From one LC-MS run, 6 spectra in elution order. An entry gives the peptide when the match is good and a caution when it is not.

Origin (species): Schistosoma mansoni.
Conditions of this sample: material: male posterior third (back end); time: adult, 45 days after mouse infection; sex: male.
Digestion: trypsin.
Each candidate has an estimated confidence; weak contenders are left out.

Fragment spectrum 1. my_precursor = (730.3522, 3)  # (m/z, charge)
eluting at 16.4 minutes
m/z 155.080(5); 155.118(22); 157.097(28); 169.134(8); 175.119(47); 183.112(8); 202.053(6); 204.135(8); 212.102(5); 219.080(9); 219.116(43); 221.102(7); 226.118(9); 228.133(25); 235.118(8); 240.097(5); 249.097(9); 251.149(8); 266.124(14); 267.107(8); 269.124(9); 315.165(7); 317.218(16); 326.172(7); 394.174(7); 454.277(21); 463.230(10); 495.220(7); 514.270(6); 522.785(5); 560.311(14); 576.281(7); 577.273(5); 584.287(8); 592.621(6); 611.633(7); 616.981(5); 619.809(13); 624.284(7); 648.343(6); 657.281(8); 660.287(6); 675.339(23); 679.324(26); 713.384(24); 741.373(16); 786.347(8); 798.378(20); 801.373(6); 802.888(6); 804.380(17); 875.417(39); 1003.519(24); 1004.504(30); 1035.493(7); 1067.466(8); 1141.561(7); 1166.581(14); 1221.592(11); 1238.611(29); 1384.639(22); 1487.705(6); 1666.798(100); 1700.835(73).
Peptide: GVAM[Oxidation]NPVEHPHGGGNHQHIGK - 70%; else GVAMNP[Oxidation]VEHPHGGGNHQHIGK - 15%
These differ only in where the modification sits.
Annotated peaks (first sequence): 157.097 b2; 204.135 y2; 228.133 b3; 317.218 y3; 326.172 PVE internal; 454.277 y4; 463.230 PVEH internal; 619.809 y12²⁺; 1004.504 y10; 1141.561 y11; 1221.592 y12-NH3; 1238.611 y12; 1700.835 y16

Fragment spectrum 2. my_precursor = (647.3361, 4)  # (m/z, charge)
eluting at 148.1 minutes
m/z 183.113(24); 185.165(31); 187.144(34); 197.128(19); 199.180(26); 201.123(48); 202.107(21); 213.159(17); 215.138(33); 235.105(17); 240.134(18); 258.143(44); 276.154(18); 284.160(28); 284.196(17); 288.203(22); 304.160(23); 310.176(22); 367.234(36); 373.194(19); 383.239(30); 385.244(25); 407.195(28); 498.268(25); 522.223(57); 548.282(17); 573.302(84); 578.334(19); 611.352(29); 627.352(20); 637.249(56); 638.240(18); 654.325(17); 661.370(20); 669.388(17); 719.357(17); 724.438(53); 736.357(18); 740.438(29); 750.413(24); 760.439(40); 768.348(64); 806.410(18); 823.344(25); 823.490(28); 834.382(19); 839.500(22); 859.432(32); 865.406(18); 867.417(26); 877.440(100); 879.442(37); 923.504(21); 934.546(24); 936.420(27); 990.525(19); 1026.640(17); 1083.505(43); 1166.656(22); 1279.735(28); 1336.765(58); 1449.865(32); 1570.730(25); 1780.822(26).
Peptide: GILTLKYPIE[Methyl]HGIVTNWDDMEK - 20%; else GILTLK[Methyl]YPIEHGIVTNWDDMEK - 15%
These differ only in where the modification sits.
Annotated peaks (first sequence): 258.143 y2-H2O; 276.154 y2; 284.196 b3; 367.234 b4-H2O; 385.244 b4; 407.195 y3; 522.223 y4; 548.282 PIE[Methyl]HG internal; 637.249 y5; 661.370 PIE[Methyl]HGI internal; 1279.735 b11; 1336.765 b12; 1449.865 b13; 1780.822 y15-NH3

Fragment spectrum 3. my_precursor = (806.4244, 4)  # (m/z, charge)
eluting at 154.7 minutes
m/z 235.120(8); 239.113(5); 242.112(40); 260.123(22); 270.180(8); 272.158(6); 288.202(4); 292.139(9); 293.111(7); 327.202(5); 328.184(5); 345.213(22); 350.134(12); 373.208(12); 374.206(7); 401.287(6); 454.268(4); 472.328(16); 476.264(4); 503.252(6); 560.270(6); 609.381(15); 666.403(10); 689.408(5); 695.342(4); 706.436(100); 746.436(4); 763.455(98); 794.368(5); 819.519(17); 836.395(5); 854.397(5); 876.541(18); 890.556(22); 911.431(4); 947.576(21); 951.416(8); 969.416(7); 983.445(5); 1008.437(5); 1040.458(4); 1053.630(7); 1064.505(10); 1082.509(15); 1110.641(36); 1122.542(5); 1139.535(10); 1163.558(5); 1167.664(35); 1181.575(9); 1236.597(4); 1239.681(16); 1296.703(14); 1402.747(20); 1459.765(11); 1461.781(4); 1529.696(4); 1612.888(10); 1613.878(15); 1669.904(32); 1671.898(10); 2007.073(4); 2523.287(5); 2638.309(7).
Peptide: TTGIVLDSGDGVTH[Carbamidomethyl]TVPIYEGYALPHAILR - 40%; else TTGIVLDSGDGVTHTVPIYEGYALPH[Carbamidomethyl]AILR - 15%
These differ only in where the modification sits.
Annotated peaks (first sequence): 235.120 PH internal; 242.112 b3-H2O; 260.123 b3; 270.180 GIV internal; 272.158 TGI internal; 288.202 y2; 293.111 YE internal; 328.184 VLD internal; 345.213 y6-NH3²⁺; 350.134 YEG internal; 373.208 b4; 374.206 PIY internal; 401.287 y3; 454.268 b5-H2O; 472.328 y4; 503.252 PIYE internal; 560.270 PIYEG internal; 609.381 y5; 689.408 y6-NH3; 706.436 y6; 819.519 y7; 890.556 y8; 1053.630 y9; 1110.641 y10; 1239.681 y11; 1402.747 y12; 1612.888 y14; 1613.878 y14 isotope; 2007.073 y17; 2523.287 y23; 2638.309 y24

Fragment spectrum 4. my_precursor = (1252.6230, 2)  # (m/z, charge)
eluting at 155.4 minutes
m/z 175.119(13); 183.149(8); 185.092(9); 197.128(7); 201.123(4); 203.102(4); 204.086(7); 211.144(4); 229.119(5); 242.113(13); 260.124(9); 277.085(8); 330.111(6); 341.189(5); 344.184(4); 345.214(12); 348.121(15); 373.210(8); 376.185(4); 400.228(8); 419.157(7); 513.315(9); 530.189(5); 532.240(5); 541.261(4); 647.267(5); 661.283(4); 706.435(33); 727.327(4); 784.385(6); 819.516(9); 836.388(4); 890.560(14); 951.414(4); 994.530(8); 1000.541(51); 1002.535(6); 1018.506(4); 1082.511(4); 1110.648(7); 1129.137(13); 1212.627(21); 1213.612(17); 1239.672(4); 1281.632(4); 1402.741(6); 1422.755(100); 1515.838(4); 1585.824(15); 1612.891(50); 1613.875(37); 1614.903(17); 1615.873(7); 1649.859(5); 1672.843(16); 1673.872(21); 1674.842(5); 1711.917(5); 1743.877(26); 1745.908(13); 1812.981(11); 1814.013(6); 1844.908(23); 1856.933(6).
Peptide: VEAM[Oxidation]EALASYPLPDGSTLEIGPAR isolated at M+1 - 90%
Residues the ladder does not order: V1-E2, A3-A6, P11-L12, P13-D14, G15-E19, G21-A23
Annotated peaks: 175.119 y1; 201.123 a2; 229.119 b2; 330.111 EAM[Oxidation]-H2O internal; 344.184 TLE internal; 348.121 EAM[Oxidation] internal; 400.228 y4; 419.157 AM[Oxidation]EA internal; 513.315 y5; 647.267 b6; 1000.541 y10; 1212.627 y12; 1422.755 y14; 1585.824 y15; 1672.843 y16; 1743.877 y17

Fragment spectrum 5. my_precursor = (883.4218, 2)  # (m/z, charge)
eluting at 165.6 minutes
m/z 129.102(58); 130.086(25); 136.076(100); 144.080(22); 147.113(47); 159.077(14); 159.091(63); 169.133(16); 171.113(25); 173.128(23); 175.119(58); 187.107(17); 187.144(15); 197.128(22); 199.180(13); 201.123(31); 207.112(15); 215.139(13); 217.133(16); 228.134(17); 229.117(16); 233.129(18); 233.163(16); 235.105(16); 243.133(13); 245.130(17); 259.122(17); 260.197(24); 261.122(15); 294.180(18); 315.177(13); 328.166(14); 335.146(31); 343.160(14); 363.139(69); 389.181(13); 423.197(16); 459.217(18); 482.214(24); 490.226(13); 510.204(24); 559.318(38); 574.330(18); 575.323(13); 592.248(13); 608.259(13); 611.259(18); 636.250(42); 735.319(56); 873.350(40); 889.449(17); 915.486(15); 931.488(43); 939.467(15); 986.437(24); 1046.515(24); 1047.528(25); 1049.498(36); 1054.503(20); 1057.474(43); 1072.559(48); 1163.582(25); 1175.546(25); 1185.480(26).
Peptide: IGWSFEN[Deamidated]GSLDLGVDR - 85%
Residues the ladder does not order: I1-G2, W3-F5, G8-D11, L12-D15
Annotated peaks: 159.091 immonium W; 171.113 b2; 175.119 y1; 559.318 y5; 931.488 y9; 1046.515 y10; 1175.546 y11

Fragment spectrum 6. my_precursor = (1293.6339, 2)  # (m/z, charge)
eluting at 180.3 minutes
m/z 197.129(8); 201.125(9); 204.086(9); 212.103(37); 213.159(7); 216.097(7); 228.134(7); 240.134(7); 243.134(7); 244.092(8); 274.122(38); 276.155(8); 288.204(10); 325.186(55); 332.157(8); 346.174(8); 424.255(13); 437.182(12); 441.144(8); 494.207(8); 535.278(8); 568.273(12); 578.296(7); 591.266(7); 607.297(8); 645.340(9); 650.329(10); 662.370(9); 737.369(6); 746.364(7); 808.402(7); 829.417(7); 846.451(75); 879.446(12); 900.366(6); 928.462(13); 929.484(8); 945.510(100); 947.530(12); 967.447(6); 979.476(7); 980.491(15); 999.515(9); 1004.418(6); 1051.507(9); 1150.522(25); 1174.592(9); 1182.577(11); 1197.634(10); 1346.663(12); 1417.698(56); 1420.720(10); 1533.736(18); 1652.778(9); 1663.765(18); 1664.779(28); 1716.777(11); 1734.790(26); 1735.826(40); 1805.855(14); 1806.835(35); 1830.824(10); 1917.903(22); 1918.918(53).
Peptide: NEPNLVLAAMDATANDVPSPYQVR isolated at M+1 - 98%
Residues the ladder does not order: N1-E2, P3-L5, M10-D11, T13-A14, N15-D16, P18-S19, P20-R24
Annotated peaks: 197.129 VP internal; 212.103 PN internal; 213.159 LV internal; 216.097 a2; 228.134 NL internal; 244.092 b2; 274.122 AAM internal; 325.186 PNL internal; 424.255 PNLV internal; 437.182 b4-H2O; 568.273 b5; 645.340 y5-NH3; 662.370 y5; 829.417 y7-NH3; 846.451 y7; 945.510 y8; 1174.592 y10; 1346.663 y12; 1417.698 y13; 1663.765 y15; 1664.779 y15 isotope; 1716.777 y16-H2O; 1734.790 y16; 1805.855 y17; 1918.918 y18